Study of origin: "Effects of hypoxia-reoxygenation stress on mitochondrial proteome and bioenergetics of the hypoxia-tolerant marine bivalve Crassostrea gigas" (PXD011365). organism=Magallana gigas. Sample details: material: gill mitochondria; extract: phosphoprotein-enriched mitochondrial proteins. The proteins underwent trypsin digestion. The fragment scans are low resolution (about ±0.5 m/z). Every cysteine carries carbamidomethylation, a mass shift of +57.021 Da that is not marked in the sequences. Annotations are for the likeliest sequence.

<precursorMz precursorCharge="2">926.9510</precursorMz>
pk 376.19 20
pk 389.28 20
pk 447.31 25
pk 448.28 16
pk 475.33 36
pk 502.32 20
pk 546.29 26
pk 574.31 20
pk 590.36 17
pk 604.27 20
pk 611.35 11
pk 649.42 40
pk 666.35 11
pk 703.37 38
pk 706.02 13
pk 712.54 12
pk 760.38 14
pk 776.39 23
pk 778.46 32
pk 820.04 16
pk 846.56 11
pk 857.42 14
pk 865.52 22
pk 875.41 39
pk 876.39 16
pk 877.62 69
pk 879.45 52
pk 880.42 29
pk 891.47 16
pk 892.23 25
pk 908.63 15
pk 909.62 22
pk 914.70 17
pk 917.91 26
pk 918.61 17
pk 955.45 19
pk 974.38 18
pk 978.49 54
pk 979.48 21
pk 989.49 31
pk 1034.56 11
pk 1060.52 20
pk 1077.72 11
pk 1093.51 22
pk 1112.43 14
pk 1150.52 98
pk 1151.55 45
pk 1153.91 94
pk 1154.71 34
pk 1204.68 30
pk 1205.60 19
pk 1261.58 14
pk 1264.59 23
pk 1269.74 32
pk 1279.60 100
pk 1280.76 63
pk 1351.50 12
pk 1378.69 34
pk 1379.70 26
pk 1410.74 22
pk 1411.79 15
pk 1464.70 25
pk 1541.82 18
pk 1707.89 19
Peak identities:
y3+: 389.28
a4+: 447.31
b4+: 475.33
y4+: 502.32
a5+: 546.29
b5+: 574.31
y5+: 649.42
b6+: 703.37
b7+: 760.38
y6+: 778.46
y14-H2O++: 820.04
b8-H2O+: 857.42
b8+: 875.41
b8+ iso1: 876.39
y15++: 877.62
y7+: 879.45
y7+ iso1: 880.42
precursor-H2O++: 917.91
b9+: 974.38
y8+: 978.49
y8+ iso1: 979.48
y9+: 1093.51
y10+: 1150.52
y10+ iso1: 1151.55
b11+: 1204.68
b11+ iso1: 1205.60
y11-H2O+: 1261.58
y11+: 1279.60
y11+ iso1: 1280.76
b12+: 1351.50
y12+: 1378.69
y12+ iso1: 1379.70
b13+: 1464.70
y13+: 1541.82
Assignment: VPDYVEGDVTEFINQK [0.99]
Molecular formula: C83H125N19O29; Precursor mass error: -0.9 ppm; Bonds covered: 12 of 15; Neutral mass: 1851.887 Da; Residues whose order the peaks leave open: P2-D3, N14-K16